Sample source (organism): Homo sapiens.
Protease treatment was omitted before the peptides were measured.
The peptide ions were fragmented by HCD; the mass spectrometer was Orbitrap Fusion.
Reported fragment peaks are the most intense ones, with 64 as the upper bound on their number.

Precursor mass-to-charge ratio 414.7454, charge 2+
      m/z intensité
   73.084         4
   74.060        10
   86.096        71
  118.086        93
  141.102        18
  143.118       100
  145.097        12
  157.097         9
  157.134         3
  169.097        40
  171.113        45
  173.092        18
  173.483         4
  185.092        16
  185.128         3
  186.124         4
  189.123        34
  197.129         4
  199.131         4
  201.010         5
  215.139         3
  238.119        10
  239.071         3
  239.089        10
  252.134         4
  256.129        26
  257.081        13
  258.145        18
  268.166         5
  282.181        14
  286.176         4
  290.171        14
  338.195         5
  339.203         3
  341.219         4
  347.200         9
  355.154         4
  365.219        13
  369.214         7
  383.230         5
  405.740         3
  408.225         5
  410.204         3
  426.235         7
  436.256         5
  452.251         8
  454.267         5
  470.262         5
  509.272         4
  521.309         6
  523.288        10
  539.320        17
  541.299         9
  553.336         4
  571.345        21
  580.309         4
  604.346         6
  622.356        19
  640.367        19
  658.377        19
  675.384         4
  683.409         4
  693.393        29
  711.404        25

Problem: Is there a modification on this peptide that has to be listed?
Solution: Negative.

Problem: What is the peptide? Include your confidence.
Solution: GLSPALTAV - very high

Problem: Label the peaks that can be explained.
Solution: imm T = 74.06; imm L/I = 86.10; y1 = 118.09; PA-CO internal = 141.10; a2 = 143.12; TA-CO internal = 145.10; SP-CO internal = 157.10; AL-CO internal = 157.13; PA internal = 169.10; b2 = 171.11; TA internal = 173.09; SP internal = 185.09; AL internal = 185.13; y2 = 189.12; LT-H2O internal = 197.13; LT internal = 215.14; SPA-H2O internal = 238.12; SPA internal = 256.13; b3 = 258.15; ALT-H2O internal = 268.17; PAL internal = 282.18; ALT internal = 286.18; y3 = 290.17; LSPA internal = 369.21; PALT internal = 383.23; precursor-H2O 2+ = 405.74; b5-H2O = 408.23; b5 = 426.24; PALTA internal = 454.27; b6-H2O = 521.31; b6 = 539.32; y6-H2O = 553.34; y6 = 571.35; b7-H2O = 622.36; b7 = 640.37; y7 = 658.38; a8 = 683.41; b8-H2O = 693.39; b8 = 711.40

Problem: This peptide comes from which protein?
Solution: Serine/threonine-protein kinase mTOR (MTOR, P42345), residues 512 to 520.

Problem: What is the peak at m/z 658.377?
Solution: The peak at m/z 658.377 is y7: the last 7 residues (SPALTAV), charge 1+.